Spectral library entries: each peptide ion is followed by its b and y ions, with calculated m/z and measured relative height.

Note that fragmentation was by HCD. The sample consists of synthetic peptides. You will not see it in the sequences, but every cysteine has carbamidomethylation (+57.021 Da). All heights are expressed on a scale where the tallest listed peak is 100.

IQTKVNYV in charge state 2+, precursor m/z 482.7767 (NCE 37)
-----
118.086	100 [y1]
242.150	67 [b2]
281.150	69 [y2]
343.198	19 [b3]
395.193	11 [y3]
426.235	26 [y7(2+)]
471.293	6 [b4]
494.261	7 [y4]
570.361	18 [b5]
622.356	24 [y5]
684.404	19 [b6]
723.404	40 [y6]
851.462	9 [y7]
-----

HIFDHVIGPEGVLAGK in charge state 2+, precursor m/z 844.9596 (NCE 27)
-----
147.113	30 [y1]
251.150	43 [b2]
275.171	27 [y3]
388.255	15 [y4]
513.246	23 [b4]
601.801	27 [b11(2+)]
650.305	21 [b5]
651.336	33 [b12(2+)]
707.878	27 [b13(2+)]
719.888	20 [y14(2+)]
743.396	18 [b14(2+)]
749.373	35 [b6]
776.430	19 [y15(2+)]
827.462	100 [y9]
862.457	41 [b7]
919.478	19 [b8]
940.546	52 [y10]
1176.674	30 [y12]
1291.700	18 [y13]
1438.769	44 [y14]
-----

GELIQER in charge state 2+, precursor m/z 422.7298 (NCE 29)
-----
175.119	19 [y1]
187.071	54 [b2]
273.156	5 [y4(2+)]
300.155	23 [b3]
304.162	14 [y2]
329.698	2 [y5(2+)]
432.220	91 [y3]
545.304	100 [y4]
658.388	91 [y5]
-----

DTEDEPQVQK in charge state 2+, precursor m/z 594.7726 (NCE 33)
-----
147.113	22 [y1]
217.082	40 [b2]
275.171	20 [y2]
300.179	9 [y5(2+)]
346.124	8 [b3]
374.240	21 [y3]
461.151	11 [b4]
502.298	6 [y4]
590.194	2 [b5]
599.351	100 [y5]
728.394	18 [y6]
843.421	49 [y7]
972.463	33 [y8]
-----

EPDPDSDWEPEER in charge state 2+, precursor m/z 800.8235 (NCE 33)
-----
175.119	13 [y1]
227.103	3 [b2]
304.162	22 [y2]
342.130	1 [b3]
433.204	3 [y3]
530.257	100 [y4]
630.262	15 [y10(2+)]
659.299	24 [y5]
736.302	1 [y12(2+)]
845.379	36 [y6]
960.406	18 [y7]
1047.438	27 [y8]
1071.390	1 [b9]
1162.465	12 [y9]
1259.517	21 [y10]
1374.544	6 [y11]
-----

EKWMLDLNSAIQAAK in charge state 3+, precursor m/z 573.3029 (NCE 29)
-----
147.113	12 [y1]
218.150	11 [y2]
258.145	7 [b2]
265.668	8 [y5(2+)]
289.187	26 [y3]
301.187	1 [y6(2+)]
344.703	6 [y7(2+)]
401.725	5 [y8(2+)]
402.191	2 [b6(2+)]
417.246	46 [y4]
444.224	12 [b3]
458.267	1 [y9(2+)]
515.755	1 [b8(2+)]
530.330	100 [y5]
575.265	14 [b4]
601.367	65 [y6]
688.399	92 [y7]
802.442	65 [y8]
803.376	45 [b6]
915.526	9 [y9]
916.460	18 [b7]
1030.553	12 [y10]
1143.637	3 [y11]
1188.572	2 [b10]
-----

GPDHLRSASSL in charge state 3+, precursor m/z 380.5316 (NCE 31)
-----
110.071	45 [imm. H]
132.102	100 [y1]
155.081	23 [b2]
270.108	20 [b3]
338.680	28 [b6(2+)]
407.167	16 [b4]
417.714	76 [b8(2+)]
461.230	82 [b9(2+)]
504.746	24 [b10(2+)]
834.422	15 [b8]
921.454	31 [b9]
-----

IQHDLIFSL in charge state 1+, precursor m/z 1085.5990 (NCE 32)
-----
242.150	8 [b2]
379.209	34 [b3]
494.236	100 [b4]
607.320	75 [b5]
720.404	22 [b6]
954.504	5 [b8]
-----

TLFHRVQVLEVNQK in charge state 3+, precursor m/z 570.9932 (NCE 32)
-----
147.113	10 [y1]
215.139	31 [b2]
275.171	5 [y2]
328.187	2 [b5(2+)]
377.722	1 [b6(2+)]
389.214	13 [y3]
441.751	13 [b7(2+)]
488.283	15 [y4]
491.285	14 [b8(2+)]
547.827	10 [b9(2+)]
606.857	11 [y10(2+)]
612.348	30 [b10(2+)]
617.325	14 [y5]
655.367	2 [b5]
661.883	7 [b11(2+)]
675.386	46 [y11(2+)]
718.904	5 [b12(2+)]
730.409	14 [y6]
748.920	100 [y12(2+)]
754.436	2 [b6]
805.462	7 [y13(2+)]
829.478	6 [y7]
882.494	2 [b7]
981.563	4 [b8]
1094.647	2 [b9]
1223.690	7 [b10]
-----

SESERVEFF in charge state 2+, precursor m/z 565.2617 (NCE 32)
-----
166.086	52 [y1]
217.082	36 [b2]
295.132	1 [b5(2+)]
304.114	2 [b3]
313.155	28 [y2]
344.667	1 [b6(2+)]
409.188	3 [b7(2+)]
433.157	1 [b4]
442.197	1 [y3]
482.722	1 [b8(2+)]
541.266	1 [y4]
589.258	13 [b5]
688.326	9 [b6]
697.367	7 [y5]
817.369	88 [b7]
826.409	8 [y6]
913.441	100 [y7]
964.437	29 [b8]
1042.484	2 [y8]
-----

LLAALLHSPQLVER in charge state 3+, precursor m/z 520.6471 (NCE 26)
-----
175.119	1 [y1]
227.175	18 [b2]
298.213	4 [b3]
304.162	1 [y2]
366.742	1 [b7(2+)]
369.250	3 [b4]
371.216	1 [y6(2+)]
403.230	1 [y3]
414.732	1 [y7(2+)]
482.334	1 [b5]
483.262	9 [y8(2+)]
516.314	1 [y4]
522.814	1 [b10(2+)]
539.804	6 [y9(2+)]
595.418	1 [b6]
596.346	7 [y10(2+)]
631.864	16 [y11(2+)]
644.373	1 [y5]
667.383	100 [y12(2+)]
723.925	17 [y13(2+)]
732.477	1 [b7]
741.425	8 [y6]
819.509	1 [b8]
828.457	10 [y7]
965.516	7 [y8]
1044.620	1 [b10]
1078.600	1 [y9]
-----

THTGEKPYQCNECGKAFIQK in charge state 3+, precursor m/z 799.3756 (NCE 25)
-----
147.113	10 [y1]
239.114	77 [b2]
275.171	13 [y2]
340.162	16 [b3]
388.255	8 [y3]
476.258	5 [y8(2+)]
526.226	10 [b5]
535.324	4 [y4]
606.361	9 [y5]
654.321	11 [b6]
723.309	9 [b12(2+)]
791.477	4 [y7]
803.325	7 [b13(2+)]
871.903	26 [y14(2+)]
895.883	5 [b15(2+)]
931.401	7 [b16(2+)]
935.951	9 [y15(2+)]
951.508	8 [y8]
1004.936	10 [b17(2+)]
1028.983	30 [y17(2+)]
1061.478	22 [b18(2+)]
1079.506	100 [y18(2+)]
1125.507	17 [b19(2+)]
1194.594	4 [y10]
1354.624	5 [y11]
-----

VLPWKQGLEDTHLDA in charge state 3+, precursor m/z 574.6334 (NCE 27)
-----
205.082	4 [y2]
213.160	21 [b2]
318.166	2 [y3]
455.225	3 [y4]
556.273	7 [y5]
613.804	8 [y11(2+)]
671.299	4 [y6]
706.844	12 [y12(2+)]
755.370	100 [y13(2+)]
800.342	5 [y7]
811.912	1 [y14(2+)]
913.426	1 [y8]
970.448	5 [y9]
1098.506	4 [y10]
1226.601	4 [y11]
1412.680	1 [y12]
-----

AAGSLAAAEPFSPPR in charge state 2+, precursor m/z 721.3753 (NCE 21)
-----
143.081	1 [b2]
175.119	6 [y1]
200.103	2 [b3]
272.172	3 [y2]
287.135	9 [b4]
369.224	50 [y3]
400.219	25 [b5]
456.257	10 [y4]
471.256	31 [b6]
542.293	30 [b7]
578.311	3 [y11(2+)]
613.330	20 [b8]
621.828	5 [y12(2+)]
650.338	6 [y13(2+)]
700.378	100 [y6]
742.373	41 [b9]
829.420	52 [y7]
900.457	69 [y8]
971.495	73 [y9]
986.494	4 [b11]
1042.532	66 [y10]
1073.526	21 [b12]
1155.616	12 [y11]
1299.669	2 [y13]
-----